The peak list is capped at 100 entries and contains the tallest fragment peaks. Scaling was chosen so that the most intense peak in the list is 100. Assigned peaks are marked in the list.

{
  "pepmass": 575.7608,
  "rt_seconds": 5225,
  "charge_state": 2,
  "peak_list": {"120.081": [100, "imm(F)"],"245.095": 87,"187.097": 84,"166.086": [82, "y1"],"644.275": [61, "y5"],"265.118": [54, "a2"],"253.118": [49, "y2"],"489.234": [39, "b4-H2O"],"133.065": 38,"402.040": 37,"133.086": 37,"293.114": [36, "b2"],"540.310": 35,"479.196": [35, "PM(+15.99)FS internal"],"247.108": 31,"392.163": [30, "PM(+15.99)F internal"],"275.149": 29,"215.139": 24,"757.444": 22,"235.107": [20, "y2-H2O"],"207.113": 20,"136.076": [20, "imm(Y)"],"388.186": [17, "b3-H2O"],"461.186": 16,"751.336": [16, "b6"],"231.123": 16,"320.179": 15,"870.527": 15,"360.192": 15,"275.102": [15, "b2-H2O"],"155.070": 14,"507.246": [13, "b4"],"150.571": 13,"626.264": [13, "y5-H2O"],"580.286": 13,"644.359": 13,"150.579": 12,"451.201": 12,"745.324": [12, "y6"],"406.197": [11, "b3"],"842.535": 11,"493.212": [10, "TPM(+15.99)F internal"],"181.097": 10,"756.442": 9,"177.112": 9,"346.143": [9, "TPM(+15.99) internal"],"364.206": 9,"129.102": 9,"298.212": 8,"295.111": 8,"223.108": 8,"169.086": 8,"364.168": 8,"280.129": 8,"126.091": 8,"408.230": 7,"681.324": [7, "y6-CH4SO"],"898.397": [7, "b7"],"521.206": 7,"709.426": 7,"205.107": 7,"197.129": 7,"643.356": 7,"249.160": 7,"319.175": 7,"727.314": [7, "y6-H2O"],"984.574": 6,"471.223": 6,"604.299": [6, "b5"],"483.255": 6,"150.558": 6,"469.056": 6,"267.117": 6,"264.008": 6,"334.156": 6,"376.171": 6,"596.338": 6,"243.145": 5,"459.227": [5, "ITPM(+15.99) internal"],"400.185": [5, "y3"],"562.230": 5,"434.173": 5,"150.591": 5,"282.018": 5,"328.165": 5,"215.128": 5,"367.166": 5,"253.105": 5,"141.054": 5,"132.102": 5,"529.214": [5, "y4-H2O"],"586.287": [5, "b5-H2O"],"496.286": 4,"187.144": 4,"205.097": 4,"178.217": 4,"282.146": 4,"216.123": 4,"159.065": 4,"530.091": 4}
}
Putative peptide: EYITPM(+15.99)FSF
P(correct): 99%
Also possible: nothing close
Mods: oxidation on M6
Elemental formula: C55H75N9O16S
Error: +1.6 ppm
Bond coverage: 7 of 8
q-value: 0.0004
Protein match: Bile acid receptor (NR1H4, Q96RI1)
Species: Homo sapiens

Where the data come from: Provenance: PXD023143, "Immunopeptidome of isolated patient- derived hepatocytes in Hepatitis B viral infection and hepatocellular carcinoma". The sample comes from Homo sapiens. Sample conditions: extract: HLA-I bound peptides (immunoprecipitation). The spectra come from peptides that were not subjected to protease digestion. Fragmentation was carried out by HCD, with Orbitrap Fusion Lumos as the instrument.